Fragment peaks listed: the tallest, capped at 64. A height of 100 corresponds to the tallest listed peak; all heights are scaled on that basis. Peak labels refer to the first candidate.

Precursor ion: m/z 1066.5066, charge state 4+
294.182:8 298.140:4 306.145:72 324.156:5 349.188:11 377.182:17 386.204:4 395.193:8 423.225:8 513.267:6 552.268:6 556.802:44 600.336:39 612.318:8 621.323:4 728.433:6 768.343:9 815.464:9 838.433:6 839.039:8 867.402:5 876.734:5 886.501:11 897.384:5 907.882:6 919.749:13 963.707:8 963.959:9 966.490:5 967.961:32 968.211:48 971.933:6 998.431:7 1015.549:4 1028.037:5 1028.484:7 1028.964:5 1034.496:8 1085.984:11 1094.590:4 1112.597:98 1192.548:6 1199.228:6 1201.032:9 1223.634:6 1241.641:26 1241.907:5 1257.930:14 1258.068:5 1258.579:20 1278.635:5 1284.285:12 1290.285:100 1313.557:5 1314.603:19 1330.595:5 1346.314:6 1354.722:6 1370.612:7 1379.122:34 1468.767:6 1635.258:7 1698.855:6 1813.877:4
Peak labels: 294.182 [int. PPV]; 298.140 [int. PEA]; 306.145 [b3-H2O]; 324.156 [b3]; 377.182 [b4-H2O]; 386.204 [y3-H2O]; 395.193 [b4]; 423.225 [int. PPVE]; 513.267 [int. PEASK]; 552.268 [int. PPVEE]; 556.802 [y10++]; 600.336 [y5]; 612.318 [y11-H2O++]; 621.323 [y11++]; 728.433 [y6]; 815.464 [y7]; 886.501 [y8]; 1015.549 [y9]; 1028.037 [y18++]; 1034.496 [y26+++]; 1094.590 [y10-H2O]; 1112.597 [y10]; 1192.548 [y30+++]; 1223.634 [y11-H2O]; 1241.641 [y11]; 1257.930 [y32+++]; 1278.635 [y22++]; 1290.285 [y33+++]; 1346.314 [y35+++]; 1354.722 [y12]; 1468.767 [y13]; 1698.855 [y15]; 1813.877 [y16]
Putative peptide: EPPAPPVEETDETWEEKEDKLDTENIEPEASKPVEQK (prob. 99%)
Modified residues: none; Molecular formula: C184H284N44O72; Calculated monoisotopic mass: 4261.9914 Da; Mass error: +1.4 ppm; Matched intensity: 63%; Bond coverage: 19 of 36; Protein's organism: Danio rerio; Precursor neutral mass: 4261.997 Da; Order not fixed by the main ion series: E1-P2, P6-V7, E8-D11, E12-E15, E16-D19, K20-L21, T23-E24, P33-K37

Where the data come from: The sample was obtained from Danio rerio. Cleaved with trypsin. Fragmentation = HCD.